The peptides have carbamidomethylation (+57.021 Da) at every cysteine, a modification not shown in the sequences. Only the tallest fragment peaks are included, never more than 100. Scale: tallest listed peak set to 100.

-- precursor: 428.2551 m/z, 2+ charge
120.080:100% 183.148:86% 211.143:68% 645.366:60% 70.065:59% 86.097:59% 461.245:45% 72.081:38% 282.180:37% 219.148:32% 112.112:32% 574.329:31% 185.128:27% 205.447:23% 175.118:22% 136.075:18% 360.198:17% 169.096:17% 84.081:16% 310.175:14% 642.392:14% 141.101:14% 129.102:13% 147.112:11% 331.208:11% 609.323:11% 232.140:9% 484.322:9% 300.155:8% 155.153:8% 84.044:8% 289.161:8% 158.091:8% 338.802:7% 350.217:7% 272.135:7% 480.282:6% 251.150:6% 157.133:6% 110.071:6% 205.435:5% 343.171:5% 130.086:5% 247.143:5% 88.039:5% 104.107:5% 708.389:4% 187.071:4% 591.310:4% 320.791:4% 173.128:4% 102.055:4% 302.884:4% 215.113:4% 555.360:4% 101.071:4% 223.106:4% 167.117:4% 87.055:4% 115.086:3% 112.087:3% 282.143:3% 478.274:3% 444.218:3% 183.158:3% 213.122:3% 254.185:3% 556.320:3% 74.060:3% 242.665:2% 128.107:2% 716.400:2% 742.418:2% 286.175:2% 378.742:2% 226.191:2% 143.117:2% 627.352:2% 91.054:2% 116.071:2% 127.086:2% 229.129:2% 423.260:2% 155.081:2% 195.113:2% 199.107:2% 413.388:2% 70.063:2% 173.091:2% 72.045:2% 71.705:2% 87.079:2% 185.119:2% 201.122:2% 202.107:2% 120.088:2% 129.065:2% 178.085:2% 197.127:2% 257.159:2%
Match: (+26.02)-LAALTAGGR (confidence 0.85)
Mods: an acetaldehyde adduct on the N-terminus; Calculated monoisotopic mass: 854.4974 Da; Precursor mass error: -2.0 ppm; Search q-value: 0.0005; Order not fixed by the main ion series: none
Labelled peaks: imm T 74.060, imm L/I 86.097, int AG-28 101.071, imm R-17 112.087, a(1) 112.112, int AG 129.065, int TA-18 155.081, int AL-28 157.133, y(1)-17 158.091, int TA 173.091, y(1) 175.118, a(2) 183.148, int AL 185.128, b(2) 211.143, y(2)-17 215.113, y(2) 232.140, a(3) 254.185, y(3)-17 272.135, b(3) 282.180, int ALT 286.175, y(3) 289.161, y(4)-17 343.171, y(4) 360.198, y(5)-17 444.218, y(5) 461.245, y(6)-18 556.320, y(6) 574.329, y(7)-18 627.352, y(7) 645.366, y(8) 716.400

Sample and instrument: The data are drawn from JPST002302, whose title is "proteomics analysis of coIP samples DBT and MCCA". The sample was obtained from Mus musculus. Experimental condition: treatment: anti-DBT antibody pull-down. The digest was prepared with trypsin. Instrument: Q Exactive; fragmentation: HCD.